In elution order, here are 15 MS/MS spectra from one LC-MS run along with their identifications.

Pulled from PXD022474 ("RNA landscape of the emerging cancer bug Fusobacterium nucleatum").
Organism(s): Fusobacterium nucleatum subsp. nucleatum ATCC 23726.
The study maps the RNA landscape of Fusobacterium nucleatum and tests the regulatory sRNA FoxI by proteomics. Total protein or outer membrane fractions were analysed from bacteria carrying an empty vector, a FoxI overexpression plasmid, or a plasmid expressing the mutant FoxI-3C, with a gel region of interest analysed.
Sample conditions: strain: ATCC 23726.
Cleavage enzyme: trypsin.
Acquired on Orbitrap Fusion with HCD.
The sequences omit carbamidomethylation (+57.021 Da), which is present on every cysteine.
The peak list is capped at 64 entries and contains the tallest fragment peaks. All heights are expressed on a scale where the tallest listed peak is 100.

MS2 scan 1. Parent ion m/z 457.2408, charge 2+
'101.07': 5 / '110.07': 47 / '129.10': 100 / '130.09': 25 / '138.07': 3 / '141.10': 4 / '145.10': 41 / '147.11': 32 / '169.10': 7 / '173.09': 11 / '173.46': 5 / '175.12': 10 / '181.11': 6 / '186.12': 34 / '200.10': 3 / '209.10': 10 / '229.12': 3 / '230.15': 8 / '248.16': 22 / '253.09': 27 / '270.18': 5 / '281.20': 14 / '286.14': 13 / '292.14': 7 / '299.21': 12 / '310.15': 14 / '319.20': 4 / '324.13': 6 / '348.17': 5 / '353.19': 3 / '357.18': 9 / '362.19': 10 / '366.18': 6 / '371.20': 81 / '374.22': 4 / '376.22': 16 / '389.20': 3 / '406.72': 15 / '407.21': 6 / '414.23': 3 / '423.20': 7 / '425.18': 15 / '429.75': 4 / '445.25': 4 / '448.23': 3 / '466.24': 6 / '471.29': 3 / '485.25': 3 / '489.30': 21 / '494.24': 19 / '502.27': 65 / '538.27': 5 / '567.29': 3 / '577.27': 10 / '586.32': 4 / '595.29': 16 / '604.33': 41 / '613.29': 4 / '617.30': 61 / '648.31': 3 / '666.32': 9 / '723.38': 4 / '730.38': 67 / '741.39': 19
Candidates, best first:
1. TAHDLGATK (confidence 99%)
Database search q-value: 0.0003
Fragment matches: {"129.10": "y1-18", "371.20": "y7(2+)", "110.07": "imm(H)", "145.10": "a2", "604.33": "y6", "147.11": "y1", "253.09": "HD internal", "130.09": "y1-17", "248.16": "y2", "489.30": "y5", "741.39": "y7", "376.22": "y4", "595.29": "b6", "406.72": "y8(2+)", "425.18": "b4", "310.15": "b3", "173.09": "b2", "577.27": "b6-18", "209.10": "AH internal", "362.19": "y7-18(2+)", "666.32": "b7", "230.15": "y2-18", "423.20": "HDLG internal", "292.14": "b3-18", "366.18": "HDL internal", "324.13": "AHD internal", "181.11": "AH-28 internal", "538.27": "b5", "586.32": "y6-18", "319.20": "y3", "723.38": "y7-18", "448.23": "parent-18(2+)", "648.31": "b7-18", "567.29": "a6", "471.29": "y5-18", "229.12": "DL internal"}

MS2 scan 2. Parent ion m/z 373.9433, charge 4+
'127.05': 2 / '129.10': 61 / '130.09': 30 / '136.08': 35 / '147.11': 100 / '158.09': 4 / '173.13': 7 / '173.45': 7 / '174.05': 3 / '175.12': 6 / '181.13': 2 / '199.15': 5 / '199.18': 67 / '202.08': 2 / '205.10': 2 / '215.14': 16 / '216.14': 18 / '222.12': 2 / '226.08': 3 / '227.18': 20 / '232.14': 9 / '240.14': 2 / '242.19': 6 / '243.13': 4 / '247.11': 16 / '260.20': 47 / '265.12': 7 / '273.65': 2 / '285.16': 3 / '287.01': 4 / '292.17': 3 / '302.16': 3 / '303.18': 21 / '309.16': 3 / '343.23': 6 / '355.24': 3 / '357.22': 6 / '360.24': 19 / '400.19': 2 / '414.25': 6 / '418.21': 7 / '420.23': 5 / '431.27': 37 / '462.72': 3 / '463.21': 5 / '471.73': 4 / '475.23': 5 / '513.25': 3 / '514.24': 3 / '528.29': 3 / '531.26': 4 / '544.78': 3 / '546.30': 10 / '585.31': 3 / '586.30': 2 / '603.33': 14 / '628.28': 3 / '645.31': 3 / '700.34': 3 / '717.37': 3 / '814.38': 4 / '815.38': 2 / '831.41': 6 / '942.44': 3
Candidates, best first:
1. LEYKQNNGDAGRK (confidence 99%)
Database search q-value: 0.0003 | Protein: Major outer membrane protein (HMPREF0397_1003, D5RCR8)
Fragment matches: {"147.11": "y1", "129.10": "y1-18", "431.27": "y4", "136.08": "imm(Y)", "130.09": "y1-17", "360.24": "y3", "216.14": "y4(2+)", "215.14": "a2", "603.33": "y6", "546.30": "y5", "414.25": "y4-17", "831.41": "y8", "243.13": "b2", "814.38": "y8-17", "302.16": "y6(2+)", "700.34": "y7-17", "585.31": "y6-18", "528.29": "y5-18", "717.37": "y7", "292.17": "YK internal", "942.44": "y9-17", "273.65": "y5(2+)", "586.30": "y6-17"}

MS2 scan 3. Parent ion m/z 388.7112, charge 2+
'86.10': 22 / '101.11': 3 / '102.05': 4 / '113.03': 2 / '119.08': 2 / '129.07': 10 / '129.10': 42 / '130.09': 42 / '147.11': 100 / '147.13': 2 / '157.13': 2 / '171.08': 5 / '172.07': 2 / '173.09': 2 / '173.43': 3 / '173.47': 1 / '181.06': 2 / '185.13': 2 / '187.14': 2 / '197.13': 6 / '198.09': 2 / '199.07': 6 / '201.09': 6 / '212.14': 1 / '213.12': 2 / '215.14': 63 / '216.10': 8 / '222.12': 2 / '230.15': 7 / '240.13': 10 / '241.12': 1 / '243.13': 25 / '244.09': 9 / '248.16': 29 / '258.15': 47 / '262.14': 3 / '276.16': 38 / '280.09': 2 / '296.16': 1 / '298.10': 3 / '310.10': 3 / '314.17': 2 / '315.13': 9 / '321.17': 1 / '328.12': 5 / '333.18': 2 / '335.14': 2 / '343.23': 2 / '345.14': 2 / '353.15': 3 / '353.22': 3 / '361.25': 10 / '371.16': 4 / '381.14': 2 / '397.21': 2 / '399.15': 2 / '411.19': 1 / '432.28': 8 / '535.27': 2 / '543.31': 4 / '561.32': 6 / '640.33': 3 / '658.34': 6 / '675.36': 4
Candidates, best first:
1. TNEALTK (confidence 99%)
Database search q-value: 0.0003 | Protein: Outer membrane protein transport protein, Ompp1/FadL/TodX family (HMPREF0397_0080, D5RA45)
Fragment matches: {"147.11": "y1", "215.14": "LT internal", "130.09": "y1-17", "129.10": "y1-18", "248.16": "y2", "86.10": "imm(L/I)", "361.25": "y3", "315.13": "NEA internal", "244.09": "NE internal", "216.10": "b2", "432.28": "y4", "230.15": "y2-18", "201.09": "EA internal", "197.13": "LT-18 internal", "561.32": "y5", "658.34": "y6-17", "199.07": "b2-17", "328.12": "b3-17", "675.36": "y6", "102.05": "imm(E)", "543.31": "y5-18", "101.11": "imm(K)", "198.09": "b2-18", "185.13": "AL internal", "187.14": "LT-28 internal", "343.23": "y3-18", "173.09": "EA-28 internal", "314.17": "EAL internal", "399.15": "b4-17", "345.14": "b3", "157.13": "AL-28 internal", "296.16": "EAL-18 internal"}

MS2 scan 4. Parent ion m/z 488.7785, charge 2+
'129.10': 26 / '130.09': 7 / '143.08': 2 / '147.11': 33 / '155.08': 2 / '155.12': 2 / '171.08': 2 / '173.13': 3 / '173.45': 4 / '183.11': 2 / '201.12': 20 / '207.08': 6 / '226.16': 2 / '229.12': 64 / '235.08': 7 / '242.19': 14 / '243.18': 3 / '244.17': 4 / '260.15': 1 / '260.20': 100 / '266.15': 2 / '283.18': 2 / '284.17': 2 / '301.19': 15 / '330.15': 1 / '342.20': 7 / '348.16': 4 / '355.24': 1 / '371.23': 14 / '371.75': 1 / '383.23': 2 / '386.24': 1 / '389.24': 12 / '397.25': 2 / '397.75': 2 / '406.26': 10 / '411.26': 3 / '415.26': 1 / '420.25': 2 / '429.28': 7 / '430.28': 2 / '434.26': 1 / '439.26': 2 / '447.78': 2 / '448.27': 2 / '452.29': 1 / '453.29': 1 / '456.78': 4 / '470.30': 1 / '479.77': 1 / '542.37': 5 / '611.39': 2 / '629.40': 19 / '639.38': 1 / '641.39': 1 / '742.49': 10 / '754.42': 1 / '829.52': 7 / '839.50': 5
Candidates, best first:
1. M[Oxidation]SLSIKGPK (confidence 99%)
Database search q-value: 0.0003 | Protein: DNA-directed RNA polymerase subunit alpha (rpoA, Q8RE44)
Fragment matches: {"147.11": "y1", "129.10": "y1-18", "629.40": "y6", "301.19": "y3", "742.49": "y7", "406.26": "y8-18(2+)", "429.28": "y4", "130.09": "y1-17", "829.52": "y8", "235.08": "b2", "207.08": "a2", "542.37": "y5", "244.17": "y2", "348.16": "b3", "456.78": "parent-64(2+)", "171.08": "b2-64", "284.17": "y3-17", "226.16": "y2-18", "611.39": "y6-18", "283.18": "y3-18", "371.75": "y7(2+)", "386.24": "SIKG internal", "415.26": "y8(2+)", "330.15": "b3-18"}

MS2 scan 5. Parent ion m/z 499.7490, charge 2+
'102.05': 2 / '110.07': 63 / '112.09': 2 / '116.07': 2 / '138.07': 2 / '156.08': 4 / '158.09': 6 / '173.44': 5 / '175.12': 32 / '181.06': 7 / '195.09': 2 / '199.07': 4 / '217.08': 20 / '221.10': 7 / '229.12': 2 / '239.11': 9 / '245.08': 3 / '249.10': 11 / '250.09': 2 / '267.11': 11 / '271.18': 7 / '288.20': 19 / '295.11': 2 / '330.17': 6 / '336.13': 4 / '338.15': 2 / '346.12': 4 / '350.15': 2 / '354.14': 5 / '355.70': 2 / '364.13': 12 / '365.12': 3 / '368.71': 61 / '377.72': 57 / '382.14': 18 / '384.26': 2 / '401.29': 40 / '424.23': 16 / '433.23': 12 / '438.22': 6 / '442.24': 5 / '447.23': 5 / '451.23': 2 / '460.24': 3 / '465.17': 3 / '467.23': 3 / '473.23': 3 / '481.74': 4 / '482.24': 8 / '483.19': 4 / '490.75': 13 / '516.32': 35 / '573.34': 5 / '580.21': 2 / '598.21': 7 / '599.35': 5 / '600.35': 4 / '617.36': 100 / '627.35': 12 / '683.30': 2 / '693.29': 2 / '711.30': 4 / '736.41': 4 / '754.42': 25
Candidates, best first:
1. DEHTDLLR (confidence 99%)
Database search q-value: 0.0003 | Protein: 2-hydroxyglutaryl-CoA dehydratase D-component (hgdB, D5RC19)
Fragment matches: {"617.36": "y5", "110.07": "imm(H)", "368.71": "y6-18(2+)", "377.72": "y6(2+)", "401.29": "y3", "516.32": "y4", "175.12": "y1", "754.42": "y6", "217.08": "a2", "288.20": "y2", "382.14": "b3", "490.75": "parent-18(2+)", "364.13": "b3-18", "433.23": "y7-18(2+)", "249.10": "EH-18 internal", "267.11": "EH internal", "239.11": "HT internal", "598.21": "b5", "271.18": "y2-17", "221.10": "HT-18 internal", "158.09": "y1-17", "330.17": "TDL internal", "599.35": "y5-18", "442.24": "y7(2+)", "354.14": "a3", "711.30": "b6", "736.41": "y6-18", "245.08": "b2", "465.17": "b4-18", "467.23": "HTDL internal", "112.09": "imm(R-17)", "384.26": "y3-17", "580.21": "b5-18", "683.30": "a6", "693.29": "b6-18", "102.05": "imm(E)", "229.12": "DL internal"}

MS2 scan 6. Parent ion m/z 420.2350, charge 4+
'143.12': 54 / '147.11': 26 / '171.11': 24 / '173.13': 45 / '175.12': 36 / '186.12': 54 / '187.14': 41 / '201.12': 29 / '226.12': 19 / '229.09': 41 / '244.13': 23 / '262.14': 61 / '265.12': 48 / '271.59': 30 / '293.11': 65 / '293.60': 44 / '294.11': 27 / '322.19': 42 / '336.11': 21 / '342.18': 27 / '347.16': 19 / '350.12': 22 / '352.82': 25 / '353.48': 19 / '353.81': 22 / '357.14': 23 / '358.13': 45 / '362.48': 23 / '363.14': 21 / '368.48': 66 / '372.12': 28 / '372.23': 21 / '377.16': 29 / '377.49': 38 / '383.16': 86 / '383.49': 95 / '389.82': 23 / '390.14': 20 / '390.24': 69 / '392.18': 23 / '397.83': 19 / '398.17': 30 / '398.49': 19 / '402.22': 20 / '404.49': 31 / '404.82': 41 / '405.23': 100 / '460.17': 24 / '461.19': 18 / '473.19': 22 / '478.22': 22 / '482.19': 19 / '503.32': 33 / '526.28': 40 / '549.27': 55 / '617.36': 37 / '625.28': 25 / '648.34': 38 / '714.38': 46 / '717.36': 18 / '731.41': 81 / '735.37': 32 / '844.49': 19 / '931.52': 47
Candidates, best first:
1. VAGKYEVSLNNIKDK (confidence 99%)
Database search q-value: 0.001 | Protein: Fe(3+) ions import ATP-binding protein FbpC (fbpC, Q8RGC8)
Fragment matches: {"731.41": "y6", "390.24": "y3", "262.14": "y2", "143.12": "a2", "931.52": "y8", "714.38": "y6-17", "648.34": "b6", "617.36": "y5", "503.32": "y4", "342.18": "LNN internal", "147.11": "y1", "171.11": "b2", "244.13": "y2-18", "372.23": "y3-18", "844.49": "y7"}

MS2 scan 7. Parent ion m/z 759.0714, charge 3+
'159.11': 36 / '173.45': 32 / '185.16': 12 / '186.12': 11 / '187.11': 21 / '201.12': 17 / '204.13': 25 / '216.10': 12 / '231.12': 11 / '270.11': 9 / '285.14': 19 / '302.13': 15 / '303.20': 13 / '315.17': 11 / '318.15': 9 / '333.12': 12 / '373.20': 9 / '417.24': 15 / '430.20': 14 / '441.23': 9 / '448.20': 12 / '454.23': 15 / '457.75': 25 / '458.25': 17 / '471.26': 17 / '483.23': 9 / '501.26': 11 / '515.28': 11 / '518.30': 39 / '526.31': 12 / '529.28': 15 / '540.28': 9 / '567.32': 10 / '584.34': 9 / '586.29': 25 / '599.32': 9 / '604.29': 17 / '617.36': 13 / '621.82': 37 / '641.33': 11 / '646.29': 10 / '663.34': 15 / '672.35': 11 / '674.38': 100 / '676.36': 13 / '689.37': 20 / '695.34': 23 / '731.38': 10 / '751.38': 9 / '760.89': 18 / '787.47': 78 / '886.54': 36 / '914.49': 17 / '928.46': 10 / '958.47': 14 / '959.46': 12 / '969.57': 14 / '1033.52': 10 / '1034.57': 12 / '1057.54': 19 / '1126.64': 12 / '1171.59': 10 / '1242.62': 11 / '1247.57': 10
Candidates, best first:
1. IKHFYPDGVNAM[Oxidation]VIGVTNVGK (confidence 99%)
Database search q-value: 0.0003 | Protein: Ribosome biogenesis GTPase YqeH (yqeH, D5RCM8)
Fragment matches: {"674.38": "y7", "787.47": "y8", "518.30": "y5", "621.82": "b11(2+)", "886.54": "y9", "204.13": "y2", "586.29": "b10(2+)", "695.34": "b12(2+)", "187.11": "y2-17", "689.37": "b5", "1057.54": "b9", "285.14": "HF internal", "201.12": "VT internal", "529.28": "b9(2+)", "417.24": "y4", "958.47": "b8", "969.57": "y10-64", "617.36": "y6", "303.20": "y3", "333.12": "NAM[Oxidation] internal", "216.10": "TN internal", "526.31": "b4", "1242.62": "b11", "672.35": "b5-17", "186.12": "y2-18", "1171.59": "b10"}

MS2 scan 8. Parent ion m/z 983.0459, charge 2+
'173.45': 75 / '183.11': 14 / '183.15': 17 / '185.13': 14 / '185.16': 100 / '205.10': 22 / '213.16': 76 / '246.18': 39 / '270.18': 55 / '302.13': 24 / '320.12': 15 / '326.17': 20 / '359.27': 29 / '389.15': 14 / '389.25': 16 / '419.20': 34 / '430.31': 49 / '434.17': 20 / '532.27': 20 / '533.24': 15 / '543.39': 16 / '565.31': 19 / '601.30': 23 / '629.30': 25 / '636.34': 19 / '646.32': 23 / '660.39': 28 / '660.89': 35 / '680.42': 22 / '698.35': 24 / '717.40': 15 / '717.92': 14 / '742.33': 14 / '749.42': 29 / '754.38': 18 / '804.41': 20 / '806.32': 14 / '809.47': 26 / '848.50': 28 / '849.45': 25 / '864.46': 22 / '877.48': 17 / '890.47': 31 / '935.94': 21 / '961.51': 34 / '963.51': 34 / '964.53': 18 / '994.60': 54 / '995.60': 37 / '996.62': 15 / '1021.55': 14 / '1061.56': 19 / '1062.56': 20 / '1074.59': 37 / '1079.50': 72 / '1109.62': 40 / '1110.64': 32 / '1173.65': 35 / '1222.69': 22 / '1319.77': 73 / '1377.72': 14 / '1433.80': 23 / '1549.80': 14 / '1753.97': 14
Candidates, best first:
1. IVGFDNPIDGKEHIALVK (confidence 99%)
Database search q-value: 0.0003 | Protein: Riboflavin biosynthesis protein RibBA (ribA, D5RAX5)
Fragment matches: {"185.16": "a2", "213.16": "b2", "1319.77": "y12", "270.18": "b3", "994.60": "y9", "430.31": "y4", "1109.62": "y10", "246.18": "y2", "660.89": "y12(2+)+i", "419.20": "VGFD internal", "359.27": "y3", "660.39": "y12(2+)", "809.47": "y7", "629.30": "b6-17", "1433.80": "y13", "646.32": "b6", "434.17": "GFDN internal", "326.17": "PID internal", "532.27": "b5", "543.39": "y5", "717.40": "y13(2+)", "320.12": "GFD internal"}

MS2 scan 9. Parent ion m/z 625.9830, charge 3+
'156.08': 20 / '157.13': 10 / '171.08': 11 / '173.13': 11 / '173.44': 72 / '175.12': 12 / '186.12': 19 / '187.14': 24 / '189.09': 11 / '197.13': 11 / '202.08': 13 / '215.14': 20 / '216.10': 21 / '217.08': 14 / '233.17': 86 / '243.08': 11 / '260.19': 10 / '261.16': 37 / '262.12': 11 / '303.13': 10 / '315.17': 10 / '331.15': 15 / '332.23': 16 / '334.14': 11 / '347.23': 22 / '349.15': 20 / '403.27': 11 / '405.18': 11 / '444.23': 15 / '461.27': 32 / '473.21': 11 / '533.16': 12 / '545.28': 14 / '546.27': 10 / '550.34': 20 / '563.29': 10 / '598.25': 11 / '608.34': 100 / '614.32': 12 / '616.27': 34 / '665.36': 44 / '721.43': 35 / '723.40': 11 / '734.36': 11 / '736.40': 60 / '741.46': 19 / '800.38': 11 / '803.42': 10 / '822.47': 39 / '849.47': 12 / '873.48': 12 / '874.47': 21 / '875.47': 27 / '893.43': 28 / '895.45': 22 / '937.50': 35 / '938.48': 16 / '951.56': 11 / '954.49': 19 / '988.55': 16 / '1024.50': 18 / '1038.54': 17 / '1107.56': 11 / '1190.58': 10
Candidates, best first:
1. FLTNSSTSTDTLFNSIK (confidence 99%)
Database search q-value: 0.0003 | Protein: DNA polymerase III, beta subunit (dnaN, D5RAM5)
Fragment matches: {"608.34": "y5", "233.17": "a2", "822.47": "y7", "261.16": "b2", "937.50": "y8", "721.43": "y6", "461.27": "y4", "347.23": "y3", "349.15": "FNS internal", "1038.54": "y9", "545.28": "b5-18", "1107.56": "y10-18", "260.19": "y2", "303.13": "TNS internal", "563.29": "b5"}

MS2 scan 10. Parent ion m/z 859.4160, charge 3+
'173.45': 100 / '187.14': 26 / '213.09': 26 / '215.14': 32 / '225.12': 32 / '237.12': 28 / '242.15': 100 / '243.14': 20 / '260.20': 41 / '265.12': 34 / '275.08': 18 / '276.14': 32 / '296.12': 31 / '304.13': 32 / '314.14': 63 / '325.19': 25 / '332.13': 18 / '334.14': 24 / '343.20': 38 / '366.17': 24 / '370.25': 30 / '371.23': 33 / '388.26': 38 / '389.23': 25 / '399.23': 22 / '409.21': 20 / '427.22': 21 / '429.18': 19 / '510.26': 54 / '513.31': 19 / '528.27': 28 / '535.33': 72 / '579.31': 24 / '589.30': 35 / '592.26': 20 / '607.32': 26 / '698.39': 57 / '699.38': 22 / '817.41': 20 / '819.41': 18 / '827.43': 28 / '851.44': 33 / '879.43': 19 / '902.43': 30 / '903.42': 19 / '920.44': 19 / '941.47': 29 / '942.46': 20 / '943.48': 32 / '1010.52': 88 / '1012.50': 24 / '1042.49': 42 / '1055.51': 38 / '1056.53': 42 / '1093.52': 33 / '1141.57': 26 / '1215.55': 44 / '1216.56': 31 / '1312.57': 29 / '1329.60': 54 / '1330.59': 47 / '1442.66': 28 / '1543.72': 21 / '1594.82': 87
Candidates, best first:
1. IQTYTPDTLTLNCNNEYFQIK (confidence 99%)
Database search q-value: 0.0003 | Protein: Pseudaminic acid synthase (pseI, D5RFF8)
Fragment matches: {"242.15": "b2", "535.33": "y4", "314.14": "TPD internal", "698.39": "y5", "1329.60": "y10", "1215.55": "y9", "260.20": "y2", "1055.51": "y8", "388.26": "y3", "343.20": "b3", "589.30": "b5-18", "371.23": "y3-17", "225.12": "b2-17", "296.12": "TPD-18 internal", "902.43": "b8-18", "370.25": "y3-18", "941.47": "y7", "1312.57": "y10-17", "1442.66": "y11", "528.27": "y8(2+)", "827.43": "y6", "607.32": "b5", "325.19": "b3-18", "366.17": "TYT internal", "579.31": "a5", "1543.72": "y12", "427.22": "PDTL internal", "879.43": "y14(2+)", "903.42": "b8-17", "920.44": "b8"}

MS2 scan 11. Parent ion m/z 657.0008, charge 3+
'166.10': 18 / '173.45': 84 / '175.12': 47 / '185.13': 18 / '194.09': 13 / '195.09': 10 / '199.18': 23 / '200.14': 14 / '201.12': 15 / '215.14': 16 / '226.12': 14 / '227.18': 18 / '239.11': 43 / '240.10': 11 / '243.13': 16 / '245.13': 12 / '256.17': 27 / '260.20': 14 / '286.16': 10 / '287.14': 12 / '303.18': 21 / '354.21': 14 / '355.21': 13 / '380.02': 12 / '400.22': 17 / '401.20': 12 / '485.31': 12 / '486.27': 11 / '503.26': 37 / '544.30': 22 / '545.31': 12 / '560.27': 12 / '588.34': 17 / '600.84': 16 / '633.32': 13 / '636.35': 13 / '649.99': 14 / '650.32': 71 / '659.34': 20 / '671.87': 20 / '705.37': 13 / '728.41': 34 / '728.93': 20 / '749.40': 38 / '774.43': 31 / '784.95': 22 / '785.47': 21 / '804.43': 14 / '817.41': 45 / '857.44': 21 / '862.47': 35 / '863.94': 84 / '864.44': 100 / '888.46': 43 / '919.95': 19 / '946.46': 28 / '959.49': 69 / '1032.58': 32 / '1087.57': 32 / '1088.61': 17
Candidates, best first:
1. [Acetyl]-M[Oxidation]NLNDYKGILVFAEQR (confidence 90%)
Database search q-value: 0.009 | Protein: Electron transfer flavoprotein FAD-binding domain protein (etfA, D5RDU7)
Fragment matches: {"650.32": "y5", "175.12": "y1", "749.40": "y6", "503.26": "y4", "862.47": "y7", "1032.58": "y9", "303.18": "y2"}

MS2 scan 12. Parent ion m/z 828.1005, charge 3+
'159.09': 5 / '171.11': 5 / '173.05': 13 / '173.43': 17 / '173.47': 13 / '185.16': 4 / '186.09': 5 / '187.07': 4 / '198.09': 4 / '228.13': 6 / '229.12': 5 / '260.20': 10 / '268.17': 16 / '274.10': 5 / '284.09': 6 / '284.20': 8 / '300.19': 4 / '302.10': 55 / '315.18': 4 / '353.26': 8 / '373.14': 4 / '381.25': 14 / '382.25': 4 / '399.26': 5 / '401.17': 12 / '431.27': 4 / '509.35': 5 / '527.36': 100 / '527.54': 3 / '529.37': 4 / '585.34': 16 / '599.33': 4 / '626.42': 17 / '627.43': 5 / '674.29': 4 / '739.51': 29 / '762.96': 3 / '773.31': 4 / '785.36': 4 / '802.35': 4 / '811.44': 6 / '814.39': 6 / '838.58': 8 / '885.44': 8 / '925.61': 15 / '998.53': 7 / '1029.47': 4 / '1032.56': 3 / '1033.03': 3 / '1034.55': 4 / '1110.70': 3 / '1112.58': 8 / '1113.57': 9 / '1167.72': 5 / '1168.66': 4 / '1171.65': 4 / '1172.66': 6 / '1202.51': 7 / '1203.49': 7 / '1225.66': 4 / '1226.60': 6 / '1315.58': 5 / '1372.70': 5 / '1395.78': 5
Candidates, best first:
1. DGEVQDEWKDLGGQSVLVPGLLK (confidence 99%)
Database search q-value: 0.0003 | Protein: Glutathione hydrolase proenzyme (ggt, D5REB7)
Fragment matches: {"527.36": "y5", "302.10": "b3", "739.51": "y7", "626.42": "y6", "268.17": "PGL internal", "925.61": "y9", "381.25": "PGLL internal", "173.05": "b2", "401.17": "b4", "260.20": "y2", "838.58": "y8", "284.20": "GLL internal", "1202.51": "b10", "228.13": "VQ internal", "284.09": "b3-18", "1167.72": "y12", "1315.58": "b11", "274.10": "a3", "399.26": "SVLV internal", "186.09": "GQ internal", "159.09": "imm(W)", "229.12": "EV internal", "171.11": "LG internal", "773.31": "b7", "300.19": "SVL internal", "187.07": "GE internal", "315.18": "WK internal", "1110.70": "y11", "1032.56": "y19-18(2+)"}

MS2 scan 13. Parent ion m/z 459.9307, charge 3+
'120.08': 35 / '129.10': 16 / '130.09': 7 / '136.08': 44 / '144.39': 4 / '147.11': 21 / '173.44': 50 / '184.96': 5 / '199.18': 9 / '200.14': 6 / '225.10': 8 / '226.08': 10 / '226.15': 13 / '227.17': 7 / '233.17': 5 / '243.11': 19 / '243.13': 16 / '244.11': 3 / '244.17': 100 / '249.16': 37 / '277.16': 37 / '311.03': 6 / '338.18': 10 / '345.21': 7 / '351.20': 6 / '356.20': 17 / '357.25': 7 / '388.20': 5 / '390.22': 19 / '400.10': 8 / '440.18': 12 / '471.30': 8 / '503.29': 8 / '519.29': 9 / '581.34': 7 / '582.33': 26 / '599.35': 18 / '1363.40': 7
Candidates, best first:
1. YLLEFIQNIPK (confidence 99%)
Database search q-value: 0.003 | Protein: DNA polymerase III, beta subunit (dnaN, D5RFT5)
Fragment matches: {"244.17": "y2", "136.08": "imm(Y)", "277.16": "b2", "249.16": "a2", "120.08": "imm(F)", "582.33": "y5-17", "147.11": "y1", "243.11": "QN internal", "599.35": "y5", "129.10": "y1-18", "226.15": "y2-18", "199.18": "LL-28 internal", "519.29": "b4", "471.30": "y4", "130.09": "y1-17", "227.17": "LL internal", "357.25": "y3"}

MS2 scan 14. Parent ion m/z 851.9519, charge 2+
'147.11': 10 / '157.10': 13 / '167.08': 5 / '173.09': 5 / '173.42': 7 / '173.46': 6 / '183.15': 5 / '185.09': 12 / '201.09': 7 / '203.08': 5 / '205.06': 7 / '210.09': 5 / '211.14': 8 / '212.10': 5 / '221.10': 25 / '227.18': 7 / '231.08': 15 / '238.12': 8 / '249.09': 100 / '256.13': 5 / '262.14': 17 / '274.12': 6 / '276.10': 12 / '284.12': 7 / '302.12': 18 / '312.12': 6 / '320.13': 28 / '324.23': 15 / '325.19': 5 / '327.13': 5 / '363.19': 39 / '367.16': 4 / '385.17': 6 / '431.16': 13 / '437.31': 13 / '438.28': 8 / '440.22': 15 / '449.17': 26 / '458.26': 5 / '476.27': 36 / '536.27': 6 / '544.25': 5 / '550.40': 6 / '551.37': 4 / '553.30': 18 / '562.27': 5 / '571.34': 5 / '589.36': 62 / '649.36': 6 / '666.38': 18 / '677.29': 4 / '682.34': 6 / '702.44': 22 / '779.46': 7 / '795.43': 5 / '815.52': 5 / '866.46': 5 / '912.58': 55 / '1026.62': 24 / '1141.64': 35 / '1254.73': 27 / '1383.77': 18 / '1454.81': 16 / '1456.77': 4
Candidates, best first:
1. M[Oxidation]TAELDNPLILLTDK (confidence 99%)
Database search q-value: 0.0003 | Protein: Chaperonin GroEL (groEL, Q8R5X7)
Fragment matches: {"249.09": "b2", "589.36": "y5", "912.58": "y8", "363.19": "y3", "476.27": "y4", "1141.64": "y10", "320.13": "b3", "1254.73": "y11", "449.17": "b4", "221.10": "a2", "1026.62": "y9", "702.44": "y6", "1383.77": "y12", "262.14": "y2", "1454.81": "y13", "440.22": "LDNP internal", "231.08": "b2-18", "324.23": "PLI internal", "431.16": "b4-18", "437.31": "PLIL internal", "185.09": "b2-64", "147.11": "y1", "211.14": "PL internal", "227.18": "LI internal", "201.09": "AE internal", "385.17": "b4-64", "550.40": "PLILL internal", "173.09": "TA internal", "212.10": "NP internal", "183.15": "PL-28 internal", "815.52": "y7", "544.25": "b5-18", "325.19": "NPL internal", "256.13": "b3-64", "677.29": "b6"}

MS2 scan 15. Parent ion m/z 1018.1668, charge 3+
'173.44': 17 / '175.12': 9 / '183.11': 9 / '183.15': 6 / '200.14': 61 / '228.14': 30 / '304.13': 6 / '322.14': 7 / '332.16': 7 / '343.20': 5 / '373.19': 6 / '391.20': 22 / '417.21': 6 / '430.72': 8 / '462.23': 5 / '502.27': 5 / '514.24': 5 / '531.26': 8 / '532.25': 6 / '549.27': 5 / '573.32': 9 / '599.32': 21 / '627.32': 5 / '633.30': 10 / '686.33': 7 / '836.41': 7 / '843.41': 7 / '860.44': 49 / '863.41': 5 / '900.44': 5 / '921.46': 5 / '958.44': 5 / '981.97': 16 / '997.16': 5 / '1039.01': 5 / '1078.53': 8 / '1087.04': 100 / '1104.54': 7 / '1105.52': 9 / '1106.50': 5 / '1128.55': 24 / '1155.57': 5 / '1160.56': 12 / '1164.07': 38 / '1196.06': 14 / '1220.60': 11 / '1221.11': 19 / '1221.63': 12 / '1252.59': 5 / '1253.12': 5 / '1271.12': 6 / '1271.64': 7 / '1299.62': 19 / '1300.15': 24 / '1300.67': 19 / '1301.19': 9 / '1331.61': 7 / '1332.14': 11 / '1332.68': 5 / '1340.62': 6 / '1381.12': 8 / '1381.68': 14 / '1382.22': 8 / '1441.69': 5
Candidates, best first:
1. NLYGTLAM[Oxidation]PIYQTSTFIFDSAEQGGRR (confidence 90%)
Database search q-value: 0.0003 | Protein: L-methionine gamma-lyase (FN1419, Q8RDT4)
Fragment matches: {"1087.04": "y19(2+)", "200.14": "a2", "860.44": "y8", "228.14": "b2", "1128.55": "y20-64(2+)", "391.20": "b3", "981.97": "y17(2+)", "1196.06": "y21(2+)", "1381.68": "b12", "1160.56": "y20(2+)", "1105.52": "y10-17", "573.32": "y5", "175.12": "y1", "430.72": "y8(2+)", "1078.53": "y19-17(2+)", "531.26": "b5-18", "836.41": "y15(2+)", "1104.54": "y10-18", "843.41": "y8-17", "322.14": "YGT internal", "332.16": "LAM[Oxidation] internal", "304.13": "YGT-18 internal", "373.19": "b3-18", "900.44": "y16(2+)", "502.27": "PIYQ internal", "863.41": "b8-17", "549.27": "b5", "343.20": "GTLA internal", "958.44": "y9-17"}